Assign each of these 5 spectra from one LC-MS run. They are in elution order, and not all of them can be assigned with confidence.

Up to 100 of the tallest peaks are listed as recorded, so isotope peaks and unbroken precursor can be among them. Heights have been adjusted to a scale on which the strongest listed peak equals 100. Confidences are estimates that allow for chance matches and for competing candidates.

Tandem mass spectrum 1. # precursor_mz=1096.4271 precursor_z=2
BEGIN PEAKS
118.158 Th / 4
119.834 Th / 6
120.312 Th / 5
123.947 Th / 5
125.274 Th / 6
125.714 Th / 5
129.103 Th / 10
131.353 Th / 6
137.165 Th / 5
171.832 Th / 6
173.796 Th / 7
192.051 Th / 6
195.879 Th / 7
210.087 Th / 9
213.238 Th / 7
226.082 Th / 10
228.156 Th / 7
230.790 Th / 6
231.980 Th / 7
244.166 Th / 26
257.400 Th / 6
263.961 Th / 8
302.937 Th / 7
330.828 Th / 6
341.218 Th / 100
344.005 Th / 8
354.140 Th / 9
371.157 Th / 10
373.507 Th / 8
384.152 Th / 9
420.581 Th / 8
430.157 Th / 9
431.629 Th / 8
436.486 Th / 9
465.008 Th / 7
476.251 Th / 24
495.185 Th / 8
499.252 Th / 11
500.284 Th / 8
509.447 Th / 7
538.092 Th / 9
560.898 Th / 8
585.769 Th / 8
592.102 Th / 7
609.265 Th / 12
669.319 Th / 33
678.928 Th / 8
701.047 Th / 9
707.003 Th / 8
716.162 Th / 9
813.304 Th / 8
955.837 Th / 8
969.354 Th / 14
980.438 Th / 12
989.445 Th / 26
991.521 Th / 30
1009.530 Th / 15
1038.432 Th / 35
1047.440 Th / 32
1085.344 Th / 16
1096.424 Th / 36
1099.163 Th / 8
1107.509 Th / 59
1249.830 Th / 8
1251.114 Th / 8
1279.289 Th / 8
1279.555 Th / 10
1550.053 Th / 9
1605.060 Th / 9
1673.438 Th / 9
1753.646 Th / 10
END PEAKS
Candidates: {"S(+79.97)SSAENQEGDPGTDKST(+79.97)PPK": "50%", "S(+79.97)SSAENQEGDPGTDKS(+79.97)TPPK": "25%", "SSS(+79.97)AENQEGDPGTDKST(+79.97)PPK": "5%"}
Positional isomers that this scan does not fully resolve.
Fragment ions (best match): 244.17 y2, 341.22 y3, 609.27 y5, 1107.51 y10, 1279.56 y12, 1085.34 b10, 129.10 y1-H2O, 1009.53 y10-H3PO4, 1753.65 b17-H3PO4, 1047.44 precursor-H3PO4 2+, 1096.42 precursor 2+, 371.16 internal DPGT, 430.16 internal QEGD, 499.25 internal PGTDK

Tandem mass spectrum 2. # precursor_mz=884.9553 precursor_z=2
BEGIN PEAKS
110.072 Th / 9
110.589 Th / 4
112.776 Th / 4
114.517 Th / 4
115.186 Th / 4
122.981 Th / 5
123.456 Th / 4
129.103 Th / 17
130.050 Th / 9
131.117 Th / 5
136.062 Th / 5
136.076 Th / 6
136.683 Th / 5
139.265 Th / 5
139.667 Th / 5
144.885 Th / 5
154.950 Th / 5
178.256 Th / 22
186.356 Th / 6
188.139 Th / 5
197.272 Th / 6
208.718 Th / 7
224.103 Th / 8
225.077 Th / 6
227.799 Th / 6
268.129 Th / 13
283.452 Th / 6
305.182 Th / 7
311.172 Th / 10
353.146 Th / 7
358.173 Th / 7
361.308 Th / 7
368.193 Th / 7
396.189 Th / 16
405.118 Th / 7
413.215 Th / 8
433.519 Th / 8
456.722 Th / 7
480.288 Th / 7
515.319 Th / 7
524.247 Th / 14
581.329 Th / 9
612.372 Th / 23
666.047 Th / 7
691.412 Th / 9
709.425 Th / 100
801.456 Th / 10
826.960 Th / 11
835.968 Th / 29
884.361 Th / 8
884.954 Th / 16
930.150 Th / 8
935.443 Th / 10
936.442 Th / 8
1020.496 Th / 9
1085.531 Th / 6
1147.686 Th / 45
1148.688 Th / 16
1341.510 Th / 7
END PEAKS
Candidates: {"S(+79.97)PTGAQPAAAKPPPLSAK": "90%"}
Share of listed intensity explained: 56%
Fragment ions: 305.18 y3, 515.32 y5, 612.37 y6, 709.43 y7, 1147.69 y12, 801.46 y17 2+, 129.10 y1-H2O, 691.41 y7-H2O, 268.13 b3-H3PO4, 405.12 b4-H2O, 396.19 b5-H3PO4, 524.25 b6-H3PO4, 835.97 precursor-H3PO4 2+, 884.95 precursor 2+, 311.17 internal PAAA, 358.17 internal TGAQ, 368.19 internal AQPA, 1148.69 y12 isotope

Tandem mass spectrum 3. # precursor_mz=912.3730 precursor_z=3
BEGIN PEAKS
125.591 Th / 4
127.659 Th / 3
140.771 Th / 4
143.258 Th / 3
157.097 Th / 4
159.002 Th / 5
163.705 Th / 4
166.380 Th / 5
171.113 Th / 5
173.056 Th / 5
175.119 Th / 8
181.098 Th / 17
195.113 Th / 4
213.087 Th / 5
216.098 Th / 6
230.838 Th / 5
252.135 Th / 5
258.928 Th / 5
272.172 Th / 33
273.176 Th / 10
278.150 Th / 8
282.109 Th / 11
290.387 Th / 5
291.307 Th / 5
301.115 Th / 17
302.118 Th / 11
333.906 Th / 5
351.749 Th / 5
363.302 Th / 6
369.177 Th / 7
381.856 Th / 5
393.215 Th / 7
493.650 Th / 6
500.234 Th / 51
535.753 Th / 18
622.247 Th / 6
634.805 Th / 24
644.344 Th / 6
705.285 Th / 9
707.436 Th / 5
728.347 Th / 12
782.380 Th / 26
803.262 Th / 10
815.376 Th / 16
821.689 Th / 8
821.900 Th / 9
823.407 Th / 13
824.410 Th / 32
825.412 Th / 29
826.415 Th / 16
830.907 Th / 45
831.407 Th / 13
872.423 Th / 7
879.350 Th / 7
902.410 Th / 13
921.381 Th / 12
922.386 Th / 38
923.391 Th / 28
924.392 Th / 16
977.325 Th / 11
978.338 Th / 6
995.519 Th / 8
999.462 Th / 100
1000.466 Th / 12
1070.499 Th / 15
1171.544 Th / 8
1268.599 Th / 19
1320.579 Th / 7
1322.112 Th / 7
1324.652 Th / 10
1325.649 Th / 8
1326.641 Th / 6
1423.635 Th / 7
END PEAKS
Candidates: {"SSPDS(+79.97)PENT(+79.97)PPPTPTAPSSGSQHSGR": "30%", "SS(+79.97)PDSPENT(+79.97)PPPTPTAPSSGSQHSGR": "25%", "SS(+79.97)PDS(+79.97)PENTPPPTPTAPSSGSQHSGR": "20%"}
Positional isomers that this scan does not fully resolve.
Fragment ions (best match): 175.12 y1, 728.35 y7, 815.38 y8, 902.41 y9, 999.46 y10, 500.23 y10 2+, 1070.50 y11, 535.75 y11 2+, 1171.54 y12, 1268.60 y13, 634.81 y13 2+, 782.38 y16 2+, 830.91 y17 2+, 821.90 y17-H2O 2+, 872.42 y18-H3PO4 2+, 977.33 b9-H3PO4, 195.11 internal PP, 213.09 internal PD, 216.10 internal SQ, 393.22 internal PPPT, 831.41 y17 2+ isotope, 1000.47 y10 isotope

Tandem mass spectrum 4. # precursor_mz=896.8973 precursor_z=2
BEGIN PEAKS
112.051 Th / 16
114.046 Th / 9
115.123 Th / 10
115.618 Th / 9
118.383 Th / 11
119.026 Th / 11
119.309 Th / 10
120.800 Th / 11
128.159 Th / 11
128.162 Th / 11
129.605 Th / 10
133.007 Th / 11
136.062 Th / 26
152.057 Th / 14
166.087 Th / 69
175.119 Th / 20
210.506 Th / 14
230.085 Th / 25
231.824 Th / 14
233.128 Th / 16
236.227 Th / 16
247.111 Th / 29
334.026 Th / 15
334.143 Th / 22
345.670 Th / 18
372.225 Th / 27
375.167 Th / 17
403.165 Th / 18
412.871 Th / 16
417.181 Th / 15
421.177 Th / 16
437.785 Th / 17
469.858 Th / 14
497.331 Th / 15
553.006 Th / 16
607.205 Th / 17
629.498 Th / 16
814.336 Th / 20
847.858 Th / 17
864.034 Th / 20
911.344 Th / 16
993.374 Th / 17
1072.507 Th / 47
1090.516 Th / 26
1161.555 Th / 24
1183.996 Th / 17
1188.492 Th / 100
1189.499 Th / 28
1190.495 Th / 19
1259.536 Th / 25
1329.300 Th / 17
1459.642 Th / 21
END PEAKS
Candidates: {"VM(+15.99)SSLAPYNSSTS(+79.97)PQK": "65%", "VM(+15.99)SSLAPYNSS(+79.97)TSPQK": "10%", "VM(+15.99)SSLAPYNS(+79.97)STSPQK": "10%", "VM(+15.99)SSLAPYNSST(+79.97)SPQK": "10%"}
Positional isomers that this scan does not fully resolve.
Fragment ions (best match): 372.23 y3, 814.34 y7, 1188.49 y10, 1259.54 y11, 1459.64 y13, 247.11 b2, 334.14 b3, 421.18 b4, 911.34 y8-NH3, 1090.52 y10-H3PO4, 1161.56 y11-H3PO4, 403.17 b4-H2O, 375.17 internal PYN, 1189.50 y10 isotope, 1190.50 y10 2nd isotope

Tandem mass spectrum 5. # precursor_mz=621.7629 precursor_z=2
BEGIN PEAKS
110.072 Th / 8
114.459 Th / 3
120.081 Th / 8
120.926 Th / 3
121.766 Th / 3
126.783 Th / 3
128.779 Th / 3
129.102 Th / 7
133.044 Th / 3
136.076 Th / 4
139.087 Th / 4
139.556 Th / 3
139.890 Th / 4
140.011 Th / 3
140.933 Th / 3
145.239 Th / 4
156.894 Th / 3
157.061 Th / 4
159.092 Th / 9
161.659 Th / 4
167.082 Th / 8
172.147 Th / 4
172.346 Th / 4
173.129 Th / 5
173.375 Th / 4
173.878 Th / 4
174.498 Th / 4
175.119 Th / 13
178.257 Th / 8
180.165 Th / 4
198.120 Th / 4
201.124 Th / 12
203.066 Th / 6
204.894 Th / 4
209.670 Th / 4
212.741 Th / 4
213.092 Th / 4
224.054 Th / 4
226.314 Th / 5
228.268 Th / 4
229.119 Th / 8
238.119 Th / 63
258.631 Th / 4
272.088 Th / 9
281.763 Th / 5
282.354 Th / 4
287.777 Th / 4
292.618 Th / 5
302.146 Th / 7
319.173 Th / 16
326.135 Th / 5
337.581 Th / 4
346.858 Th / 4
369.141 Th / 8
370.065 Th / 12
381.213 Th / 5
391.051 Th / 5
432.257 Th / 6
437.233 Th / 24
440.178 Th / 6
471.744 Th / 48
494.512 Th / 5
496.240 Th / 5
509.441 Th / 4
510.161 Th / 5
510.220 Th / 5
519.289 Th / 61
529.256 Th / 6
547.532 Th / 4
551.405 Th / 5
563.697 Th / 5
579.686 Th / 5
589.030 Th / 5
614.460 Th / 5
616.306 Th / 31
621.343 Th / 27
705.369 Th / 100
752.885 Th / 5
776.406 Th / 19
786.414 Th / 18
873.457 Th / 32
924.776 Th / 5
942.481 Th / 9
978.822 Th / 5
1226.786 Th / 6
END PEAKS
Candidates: {"SDS(+79.97)PAWSLSGR": "99%"}
Share of listed intensity explained: 49%
Fragment ions: 175.12 y1, 319.17 y3, 432.26 y4, 519.29 y5, 705.37 y6, 776.41 y7, 873.46 y8, 437.23 y8 2+, 203.07 b2, 370.07 b3, 302.15 y3-NH3, 942.48 y9-H3PO4, 471.74 y9-H3PO4 2+, 529.26 y10-H3PO4 2+, 272.09 b3-H3PO4, 369.14 b4-H3PO4, 440.18 b5-H3PO4, 173.13 internal SL-CO, 201.12 internal SL, 159.09 Imm-W

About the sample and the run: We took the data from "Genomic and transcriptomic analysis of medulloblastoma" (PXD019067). Origin (species): Mus musculus. Sample conditions: material: cerebellar neural progenitor cells (primary culture); extract: phosphopeptides. Digest: trypsin. Spectra were acquired on LTQ Orbitrap Elite.